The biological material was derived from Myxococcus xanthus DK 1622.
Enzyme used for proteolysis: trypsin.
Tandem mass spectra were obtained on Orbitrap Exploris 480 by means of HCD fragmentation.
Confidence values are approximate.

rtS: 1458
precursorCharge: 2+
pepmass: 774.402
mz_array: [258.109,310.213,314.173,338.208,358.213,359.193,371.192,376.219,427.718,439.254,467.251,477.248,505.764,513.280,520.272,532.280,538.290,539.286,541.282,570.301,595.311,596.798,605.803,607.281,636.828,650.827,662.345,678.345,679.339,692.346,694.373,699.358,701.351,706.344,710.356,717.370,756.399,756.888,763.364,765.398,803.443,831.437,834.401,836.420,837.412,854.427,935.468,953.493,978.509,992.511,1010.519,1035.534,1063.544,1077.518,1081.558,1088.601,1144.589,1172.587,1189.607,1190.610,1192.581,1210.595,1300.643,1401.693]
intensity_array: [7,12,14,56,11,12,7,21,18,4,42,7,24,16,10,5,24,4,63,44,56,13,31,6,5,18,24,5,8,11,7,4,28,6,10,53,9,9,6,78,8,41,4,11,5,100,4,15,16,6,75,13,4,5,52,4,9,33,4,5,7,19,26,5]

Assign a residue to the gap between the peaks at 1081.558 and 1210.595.
The residue matching the gap of 129.037 is glutamate (E), residue mass 129.043.

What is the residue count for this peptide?
Residues: 14.

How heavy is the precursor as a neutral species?
The calculation (m/z − 1.00728) × 2 returns 1546.789 Da.

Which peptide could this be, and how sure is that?
(pyro)-QLLEAGVHFGHQTK
Confidence in the match: very strong, 99%
Also possible: none close

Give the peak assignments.
  258.109 internal EAG
  310.213 a3
  314.173 internal LEA
  338.208 b3
  358.213 y3-H2O
  359.193 y3-NH3
  371.192 internal LEAG
  376.219 y3
  427.718 y7(2+)
  439.254 a4
  467.251 b4
  477.248 y8(2+)
  505.764 y9(2+)
  513.280 y4
  532.280 y10-H2O(2+)
  538.290 b5
  541.282 y10(2+)
  570.301 y5
  595.311 b6
  596.798 y11-H2O(2+)
  605.803 y11(2+)
  650.827 b12(2+)
  662.345 y12(2+)
  692.346 b13-H2O(2+)
  694.373 b7
  699.358 y6-H2O
  701.351 b13(2+)
  717.370 y6
  765.398 precursor-H2O(2+)
  803.443 a8
  831.437 b8
  836.420 y7-H2O
  854.427 y7
  953.493 y8
  978.509 b9
  992.511 y9-H2O
  1010.519 y9
  1035.534 b10
  1063.544 y10-H2O
  1081.558 y10
  1144.589 a11
  1172.587 b11
  1192.581 y11-H2O
  1210.595 y11
  1300.643 b12
  1401.693 b13